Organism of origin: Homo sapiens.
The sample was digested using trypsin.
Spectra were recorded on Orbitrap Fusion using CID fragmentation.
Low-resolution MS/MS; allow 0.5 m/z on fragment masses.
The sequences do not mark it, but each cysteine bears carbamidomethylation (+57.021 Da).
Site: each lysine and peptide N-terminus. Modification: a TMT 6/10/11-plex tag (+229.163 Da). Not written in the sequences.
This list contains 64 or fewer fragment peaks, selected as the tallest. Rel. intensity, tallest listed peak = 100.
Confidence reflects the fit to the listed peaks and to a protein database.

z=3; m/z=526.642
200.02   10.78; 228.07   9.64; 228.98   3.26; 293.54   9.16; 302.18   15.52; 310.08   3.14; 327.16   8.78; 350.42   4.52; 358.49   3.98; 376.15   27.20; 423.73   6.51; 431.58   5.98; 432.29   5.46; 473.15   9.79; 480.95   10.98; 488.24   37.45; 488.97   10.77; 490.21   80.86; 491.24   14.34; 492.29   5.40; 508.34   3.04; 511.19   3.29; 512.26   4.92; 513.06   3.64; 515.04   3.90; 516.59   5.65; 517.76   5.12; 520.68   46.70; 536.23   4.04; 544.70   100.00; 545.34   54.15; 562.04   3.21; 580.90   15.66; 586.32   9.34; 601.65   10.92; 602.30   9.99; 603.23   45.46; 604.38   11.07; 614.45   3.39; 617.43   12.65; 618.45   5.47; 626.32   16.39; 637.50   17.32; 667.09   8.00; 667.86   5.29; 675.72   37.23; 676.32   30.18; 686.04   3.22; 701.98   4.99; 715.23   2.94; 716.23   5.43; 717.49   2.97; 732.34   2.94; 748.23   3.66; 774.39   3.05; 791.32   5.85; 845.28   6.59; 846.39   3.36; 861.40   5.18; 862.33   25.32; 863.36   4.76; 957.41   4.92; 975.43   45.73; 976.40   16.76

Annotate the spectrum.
{"y7++": 544.70, "b2": 490.21, "prec-H2O+++": 520.68, "y6++": 488.24, "y1": 376.15, "b2 isotope": 491.24, "b8++": 601.65, "b3-H2O": 586.32, "b5++": 423.73, "y5": 861.40, "b4": 717.49, "y4": 732.34}

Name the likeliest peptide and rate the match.
MENLESRLK
Confidence: 0.98

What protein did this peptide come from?
F-box and WD repeat domain containing protein 10B (FBXW10B, O95170), residues 1 to 9 (shared; other genes: 1).

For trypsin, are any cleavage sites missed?
1 left uncut: after R7.

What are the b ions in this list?
b2, b4, b5 and b8.